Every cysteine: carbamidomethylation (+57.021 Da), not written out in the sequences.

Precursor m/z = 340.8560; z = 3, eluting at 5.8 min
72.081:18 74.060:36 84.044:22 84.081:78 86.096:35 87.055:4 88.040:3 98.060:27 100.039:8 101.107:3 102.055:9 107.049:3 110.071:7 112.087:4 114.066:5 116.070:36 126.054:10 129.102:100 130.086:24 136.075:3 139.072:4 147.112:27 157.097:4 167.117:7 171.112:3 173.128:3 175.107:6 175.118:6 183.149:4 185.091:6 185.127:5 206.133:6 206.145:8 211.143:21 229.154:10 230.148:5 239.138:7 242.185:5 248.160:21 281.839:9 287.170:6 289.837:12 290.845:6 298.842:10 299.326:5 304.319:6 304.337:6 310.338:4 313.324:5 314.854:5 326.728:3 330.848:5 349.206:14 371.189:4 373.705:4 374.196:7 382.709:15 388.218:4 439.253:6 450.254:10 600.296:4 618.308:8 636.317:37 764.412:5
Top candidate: [+42.0106]-TLKGETTTK 99%
Modifications: acetylation on the N-terminus; Cleavages seen: 7 of 8; Protein match: Immunoglobulin G-binding protein G (spg, P06654); Species: Streptococcus sp.
Explained peaks:
m/z 147.112: y1
m/z 74.060: y1++
m/z 248.160: y2
m/z 349.206: y3
m/z 175.107: y3++
m/z 450.254: y4
m/z 636.317: y6
m/z 764.412: y7
m/z 382.709: y7++
m/z 439.253: y8++
m/z 129.102: y1-H2O
m/z 130.086: y1-NH3
m/z 230.148: y2-H2O
m/z 618.308: y6-H2O
m/z 373.705: y7-H2O++
m/z 374.196: y7-NH3++
m/z 239.138: b2-H2O
m/z 116.070: a1
m/z 229.154: a2
m/z 84.044: immonium E-H2O
m/z 84.081: immonium K-NH3
m/z 86.096: immonium L/I
m/z 101.107: immonium K
m/z 102.055: immonium E

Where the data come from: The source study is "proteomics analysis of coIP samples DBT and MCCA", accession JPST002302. Sample source (organism): Mus musculus. Proteolysis was carried out with trypsin. MS instrument: Q Exactive | fragmentation: HCD.